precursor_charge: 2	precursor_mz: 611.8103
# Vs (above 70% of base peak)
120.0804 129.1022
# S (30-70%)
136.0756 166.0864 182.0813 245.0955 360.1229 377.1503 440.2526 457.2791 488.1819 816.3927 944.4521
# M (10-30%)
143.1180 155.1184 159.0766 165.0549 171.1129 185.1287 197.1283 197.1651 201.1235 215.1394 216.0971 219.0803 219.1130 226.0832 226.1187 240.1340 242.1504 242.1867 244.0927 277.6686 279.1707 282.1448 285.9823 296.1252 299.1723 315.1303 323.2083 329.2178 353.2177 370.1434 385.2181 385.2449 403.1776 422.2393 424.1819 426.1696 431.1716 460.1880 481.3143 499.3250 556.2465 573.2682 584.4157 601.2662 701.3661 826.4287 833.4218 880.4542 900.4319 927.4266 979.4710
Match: KISQPM[Oxidation]DQIF (99%)
PTMs: oxidation on M6
Elemental formula: C54H87N13O17S
Calculated mass: 1221.6064 Da
Mass error: -0.3 ppm
Share of listed intensity explained: 37%
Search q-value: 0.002
Observed mass: 1221.606 Da
Marked peaks: imm. F at 120.0804 | y1 at 166.0864 | b2 at 242.1867 | b5^2 at 277.6686 | y2 at 279.1707 | b3 at 329.2178 | int(PM[Oxidation]D) at 360.1229 | b4-NH3 at 440.2526 | b4 at 457.2791 | int(SQPM[Oxidation]) at 460.1880 | int(QPM[Oxidation]D) at 488.1819 | int(PM[Oxidation]DQI) at 601.2662 | b6 at 701.3661 | b7 at 816.3927 | b8-CH4SO at 880.4542 | b8-NH3 at 927.4266 | b8 at 944.4521

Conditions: The sample material stems from Caenorhabditis elegans. The digesting enzyme was chymotrypsin.